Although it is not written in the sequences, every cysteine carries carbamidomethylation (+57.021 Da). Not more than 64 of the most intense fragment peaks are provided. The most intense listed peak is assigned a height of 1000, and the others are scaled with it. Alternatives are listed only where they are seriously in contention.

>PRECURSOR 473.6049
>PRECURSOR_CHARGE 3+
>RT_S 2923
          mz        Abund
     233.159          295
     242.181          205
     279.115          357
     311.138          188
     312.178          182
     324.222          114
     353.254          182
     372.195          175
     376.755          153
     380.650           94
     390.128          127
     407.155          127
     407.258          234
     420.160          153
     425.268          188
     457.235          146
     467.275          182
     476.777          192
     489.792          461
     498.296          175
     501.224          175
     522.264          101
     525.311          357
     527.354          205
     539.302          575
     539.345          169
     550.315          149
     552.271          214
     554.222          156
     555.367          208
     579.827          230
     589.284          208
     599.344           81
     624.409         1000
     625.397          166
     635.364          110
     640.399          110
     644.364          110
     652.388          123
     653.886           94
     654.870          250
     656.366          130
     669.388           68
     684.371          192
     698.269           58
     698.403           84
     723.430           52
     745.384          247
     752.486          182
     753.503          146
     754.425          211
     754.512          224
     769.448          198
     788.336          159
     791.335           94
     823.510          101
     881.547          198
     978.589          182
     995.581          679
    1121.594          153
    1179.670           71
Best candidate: IFYNEKPILGPK (almost certain, 99%)
Formula: C69H107N15O17
Calculated monoisotopic mass: 1417.7969 Da
Precursor mass error: -2.9 ppm
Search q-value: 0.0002
Neutral mass: 1417.793 Da
Order not shown by the fragments: I1-F2, I8-K12
Fragment ions: y7++ (376.755), YNE internal (407.155), y9++ (498.296), y5 (527.354), FYNE internal (554.222), y10++ (579.827), y6 (624.409), y11-H2O++ (644.364), y8 (881.547), y9 (995.581)
Likely interfering peptide: IKDIEVAINLHR (3+), giving y2 (312.178), y4 (539.302), y5 (652.388), b6 (698.403), b7 (769.448)

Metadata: Taxon: Flavobacterium johnsoniae. The sample: medium: CYE medium. Digested with trypsin. The peptides were measured on timsTOF Pro.